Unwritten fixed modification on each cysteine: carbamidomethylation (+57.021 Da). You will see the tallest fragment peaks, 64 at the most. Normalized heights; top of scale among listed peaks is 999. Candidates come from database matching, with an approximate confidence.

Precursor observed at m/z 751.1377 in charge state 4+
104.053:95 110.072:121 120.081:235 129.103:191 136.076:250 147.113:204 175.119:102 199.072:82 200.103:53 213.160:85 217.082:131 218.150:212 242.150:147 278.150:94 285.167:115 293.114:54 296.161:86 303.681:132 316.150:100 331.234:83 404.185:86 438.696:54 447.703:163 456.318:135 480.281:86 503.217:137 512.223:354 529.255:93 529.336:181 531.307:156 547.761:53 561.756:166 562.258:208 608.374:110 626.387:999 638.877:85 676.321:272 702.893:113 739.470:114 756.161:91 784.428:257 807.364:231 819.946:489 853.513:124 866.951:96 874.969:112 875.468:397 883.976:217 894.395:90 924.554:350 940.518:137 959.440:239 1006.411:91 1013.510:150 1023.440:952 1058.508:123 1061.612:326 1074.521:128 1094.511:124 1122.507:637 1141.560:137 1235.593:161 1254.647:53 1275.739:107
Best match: QRPM(+15.99)FMSEVIQAYETLHANLPPTLAK
Reliability: confident
Mods: oxidation on M4 | Elemental formula: C134H213N35O39S2 | Explained intensity: 90% | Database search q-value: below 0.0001 | Taxon: Homo sapiens | Residues whose order the peaks leave open: Q1-R2, P3-M4, T15-L16, P22-T23
Labelled peaks:
104.053 95 immonium M
110.072 121 immonium H
120.081 235 immonium F
129.103 191 y1-H2O
136.076 250 immonium Y
147.113 204 y1
175.119 102 unknown
199.072 82 internal SE-H2O
200.103 53 internal QA
213.160 85 internal VI
217.082 131 internal SE
218.150 212 y2
242.150 147 internal IQ
278.150 94 internal PPT-H2O
285.167 115 b2
293.114 54 internal YE
296.161 86 internal PPT
303.681 132 unknown
316.150 100 internal SEV
331.234 83 y3
404.185 86 b6++
438.696 54 b7-H2O++
447.703 163 b7++
456.318 135 unknown
480.281 86 internal PPTLA
503.217 137 b8-H2O++
512.223 354 b8++
529.255 93 b4
529.336 181 y5
531.307 156 y10++
547.761 53 unknown
561.756 166 b9++
562.258 208 b9++ iso1
608.374 110 y6-H2O
626.387 999 y6
638.877 85 unknown
676.321 272 b5
702.893 113 y13++
739.470 114 y7
756.161 91 unknown
784.428 257 y14++
807.364 231 b6
819.946 489 y15++
853.513 124 y8
866.951 96 unknown
874.969 112 y16-H2O++
875.468 397 y16-NH3++
883.976 217 y16++
894.395 90 b7
924.554 350 y9
940.518 137 y17++
959.440 239 b8-CH4SO
1006.411 91 b8-NH3
1013.510 150 unknown
1023.440 952 b8
1058.508 123 b9-CH4SO
1061.612 326 y10
1074.521 128 unknown
1094.511 124 a9
1122.507 637 b9
1141.560 137 unknown
1235.593 161 b10
1254.647 53 unknown
1275.739 107 y12

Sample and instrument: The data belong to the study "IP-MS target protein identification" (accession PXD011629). Sample conditions: material: SDS-PAGE gel band of immunoprecipitate; treatment: immunoprecipitation with monoclonal antibody; extract: antibody pull-down, in-gel digest. For digestion, trypsin was used. The fragments were produced by HCD.